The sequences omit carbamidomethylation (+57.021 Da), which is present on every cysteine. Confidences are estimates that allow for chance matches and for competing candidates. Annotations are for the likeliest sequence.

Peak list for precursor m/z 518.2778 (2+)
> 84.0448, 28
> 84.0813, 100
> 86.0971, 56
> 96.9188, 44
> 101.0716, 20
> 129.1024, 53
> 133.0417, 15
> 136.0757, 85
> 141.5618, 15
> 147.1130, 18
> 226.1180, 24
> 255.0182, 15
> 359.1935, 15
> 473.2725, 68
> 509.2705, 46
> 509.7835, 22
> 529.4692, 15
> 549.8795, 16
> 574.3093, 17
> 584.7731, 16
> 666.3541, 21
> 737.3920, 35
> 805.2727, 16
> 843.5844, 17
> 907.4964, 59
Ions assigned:
imm. Q-NH3 84.0448
imm. K-NH3 84.0813
imm. L/I 86.0971
a(1) 101.0716
y(1)-H2O 129.1024
imm. Y 136.0757
y(1) 147.1130
internal PQ 226.1180
y(3)-NH3 359.1935
y(4) 473.2725
p-H2O^2 509.2705
y(5) 574.3093
y(6) 737.3920
y(8) 907.4964
Proposed peptide: QGLYTPQTK
ID confidence: very high
Alternatives: none
Elemental formula: C46H74N12O15; Monoisotopic mass: 1034.5397 Da; Mass error: +1.3 ppm; Matched intensity: 75%; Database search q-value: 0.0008; Organism: Homo sapiens; Neutral mass: 1034.541 Da; Order taken from the database: G2-L3, P6-T8

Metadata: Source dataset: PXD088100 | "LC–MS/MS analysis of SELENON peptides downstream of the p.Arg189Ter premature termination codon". The origin of the sample is Homo sapiens. The study tests whether the SELENON p.Arg189Ter nonsense variant undergoes translational readthrough by looking for peptides downstream of the premature stop codon. HEK293 cells expressing wild-type or R189* SELENON, grown with sodium selenite, were analysed as whole-cell lysates and as FLAG immunoprecipitates, one run each. Recorded for this sample: strain: HEK293; material: cultured cells; genotype: expressing wild-type SELENON (FLAG-tagged); treatment: sodium selenite; dose: 1 µM; extract: FLAG immunoprecipitation, gel-separated. Digestion was done with trypsin. Note that the data were acquired on Q Exactive with HCD fragmentation.